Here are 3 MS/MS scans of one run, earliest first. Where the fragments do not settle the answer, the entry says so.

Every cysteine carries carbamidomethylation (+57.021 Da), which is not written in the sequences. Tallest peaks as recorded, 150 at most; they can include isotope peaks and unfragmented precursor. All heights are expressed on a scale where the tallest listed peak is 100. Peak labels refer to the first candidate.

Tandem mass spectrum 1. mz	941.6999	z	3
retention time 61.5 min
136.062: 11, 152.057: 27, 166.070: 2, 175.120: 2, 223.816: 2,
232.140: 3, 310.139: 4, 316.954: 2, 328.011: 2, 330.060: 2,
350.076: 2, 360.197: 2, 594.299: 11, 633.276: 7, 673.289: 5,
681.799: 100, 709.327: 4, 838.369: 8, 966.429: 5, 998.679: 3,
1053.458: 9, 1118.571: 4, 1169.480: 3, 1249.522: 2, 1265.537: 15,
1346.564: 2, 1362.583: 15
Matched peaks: 175.120 [y1 +R] | 232.140 [y2 +G] | 360.197 [y3 +Q] | 594.299 [y5 +SF] | 709.327 [y6 +D] | 838.369 [y7 +E] | 966.429 [y8 +Q] | 1053.458 [y9 +S] | 1265.537 [y11 +PD] | 633.276 [y11^2] | 1362.583 [y12 +P] | 681.799 [y12^2] | 1249.522 [y24^2] | 673.289 [y12-17^2] | 310.139 [internal PPD]
Call: GTS[Phospho]DSSSGNVSEGESPPDSQEDSFQGR [0.20]; alternatively GTSDS[Phospho]SSGNVSEGESPPDSQEDSFQGR [0.15]; alternatively GTSDSSSGNVS[Phospho]EGESPPDSQEDSFQGR [0.10]; alternatively GTSDSS[Phospho]SGNVSEGESPPDSQEDSFQGR [0.10]

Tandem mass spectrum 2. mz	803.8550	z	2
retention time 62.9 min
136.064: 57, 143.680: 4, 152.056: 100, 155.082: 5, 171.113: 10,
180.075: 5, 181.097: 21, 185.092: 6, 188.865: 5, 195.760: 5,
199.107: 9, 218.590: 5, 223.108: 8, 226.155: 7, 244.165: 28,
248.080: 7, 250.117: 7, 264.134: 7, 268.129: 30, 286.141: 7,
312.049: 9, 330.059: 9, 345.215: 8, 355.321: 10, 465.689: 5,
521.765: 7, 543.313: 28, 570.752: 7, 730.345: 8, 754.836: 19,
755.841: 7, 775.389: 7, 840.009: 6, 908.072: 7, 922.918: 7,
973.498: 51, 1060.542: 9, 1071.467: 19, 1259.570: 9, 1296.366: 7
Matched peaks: 244.165 [y2 +PK] | 345.215 [y3 +T] | 543.313 [y5 +PT] | 1071.467 [y9] | 1259.570 [y11 +TS] | 226.155 [y2-18] | 775.389 [y7-98] | 973.498 [y9-98] | 1060.542 [y10-98] | 570.752 [y10-18^2] | 223.108 [a2] | 268.129 [internal SPT-18] | 286.141 [internal SPT]
Call: YSPTSPTYS[Phospho]PTTPK [0.95]

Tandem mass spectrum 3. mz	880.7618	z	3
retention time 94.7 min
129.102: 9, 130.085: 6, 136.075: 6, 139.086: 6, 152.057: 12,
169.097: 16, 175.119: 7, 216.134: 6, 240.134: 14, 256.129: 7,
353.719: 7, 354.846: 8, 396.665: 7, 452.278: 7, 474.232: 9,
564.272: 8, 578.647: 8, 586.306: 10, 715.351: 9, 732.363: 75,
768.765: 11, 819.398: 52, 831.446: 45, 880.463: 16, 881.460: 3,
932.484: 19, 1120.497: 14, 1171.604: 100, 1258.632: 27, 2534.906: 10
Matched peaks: 175.119 [y1 +R] | 564.272 [y5] | 732.363 [y7 +PA] | 819.398 [y8 +S] | 932.484 [y9 +L] | 1171.604 [y12 +PAA] | 586.306 [y12^2] | 1258.632 [y13 +S] | 216.134 [b2 +KS] | 1120.497 [b10-18] | 169.097 [internal PA] | 240.134 [internal PAA] | 256.129 [internal SPA]
Call: KSS[Phospho]VDLNQVSMLSPAALSPASSSQR [0.55]; alternatively KS[Phospho]SVDLNQVSMLSPAALSPASSSQR [0.20]; alternatively KSSVDLNQVS[Phospho]MLSPAALSPASSSQR [0.10]

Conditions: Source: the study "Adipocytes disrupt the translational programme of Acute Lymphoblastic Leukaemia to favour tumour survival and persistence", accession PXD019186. Sample: Homo sapiens. Proteins were cut into peptides with trypsin. Analysis was carried out on Q Exactive.